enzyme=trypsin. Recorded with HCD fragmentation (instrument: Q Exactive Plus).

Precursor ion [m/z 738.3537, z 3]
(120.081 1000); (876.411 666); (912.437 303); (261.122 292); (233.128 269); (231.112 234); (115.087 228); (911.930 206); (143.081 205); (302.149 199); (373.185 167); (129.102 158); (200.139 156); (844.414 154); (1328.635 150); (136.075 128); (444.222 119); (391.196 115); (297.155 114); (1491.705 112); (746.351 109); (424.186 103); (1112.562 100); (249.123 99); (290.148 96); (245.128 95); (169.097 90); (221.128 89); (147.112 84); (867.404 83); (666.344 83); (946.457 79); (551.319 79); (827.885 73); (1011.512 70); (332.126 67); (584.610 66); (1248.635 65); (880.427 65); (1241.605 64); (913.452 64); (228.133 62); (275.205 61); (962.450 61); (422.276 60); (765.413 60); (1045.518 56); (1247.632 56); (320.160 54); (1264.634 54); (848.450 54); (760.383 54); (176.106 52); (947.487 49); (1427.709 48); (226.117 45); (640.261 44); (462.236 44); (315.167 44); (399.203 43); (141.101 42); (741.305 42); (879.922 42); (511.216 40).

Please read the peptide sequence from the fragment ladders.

Precursor m/z 738.3537, charge 3+, neutral mass 2212.039 Da.

y ions, from the C-terminus, starting at water plus a proton (19.018):
y1 147.112: +128.094 = K
y2 275.205: +128.093 = K
y3 422.276: +147.071 = F
y4 551.319: +129.043 = E
y5 666.344: +115.025 = D
y6 765.413: +99.069 = V
y7 912.437: +147.024 = M(+15.99)
y8 1011.512: +99.075 = V
y9 1112.562: +101.050 = T
y10 1241.605: +129.043 = E
y11 1328.635: +87.030 = S
y12 1491.705: +163.070 = Y
Spacing between the final y ion and MH+: 721.34 = a gap, not read here

b ions read from the N-terminal end; the starting point is a proton (1.007):
b2 143.081: +142.074 = a gap consistent with A + A
b3 290.148: +147.067 = F
b4 391.196: +101.048 = T
b5 462.236: +71.040 = A

Between the cleavages of b 462.236 and y 1491.705, by the precursor mass: 260.11 = a gap (could be L/I + M(+15.99), or P + Y, in either order)

Partial sequence: <142.074>FTA<260.11>YSETVM[Oxidation]VDEFKK.

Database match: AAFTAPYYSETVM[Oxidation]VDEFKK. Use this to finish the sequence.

142.074: AA, 142.074 by calculation
260.11: PY, 260.116 by calculation
The whole peptide comes to 2212.040 Da, against 2212.039 measured.

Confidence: 0.99
Labelled peaks: a2 = 115.087; imm(F) = 120.081; y1-H2O = 129.102; imm(Y) = 136.075; int(AP-CO) = 141.101; b2 = 143.081; y1 = 147.112; int(AP) = 169.097; int(FT-CO) = 221.128; int(FT-H2O) = 231.112; int(PY-CO) = 233.128; int(FT) = 249.123; int(PY) = 261.122; y2 = 275.205; b3 = 290.148; int(AFT-H2O) = 302.149; int(AFT) = 320.160; b4-H2O = 373.185; b4 = 391.196; y3 = 422.276; int(PYY) = 424.186; b5-H2O = 444.222; b5 = 462.236; int(PYYS) = 511.216; y4 = 551.319; int(PYYSE) = 640.261; y5 = 666.344; int(PYYSET) = 741.305; y12++ = 746.351; y6 = 765.413; y13++ = 827.885; y14-CH4SO++ = 844.414; y7-CH4SO = 848.450; b8-H2O = 867.404; y14++ = 876.411; y15++ = 911.930; y7 = 912.437; y16++ = 962.450; y8 = 1011.512; y9 = 1112.562; y10 = 1241.605; y11-CH4SO = 1264.634; y11 = 1328.635; y12-CH4SO = 1427.709; y12 = 1491.705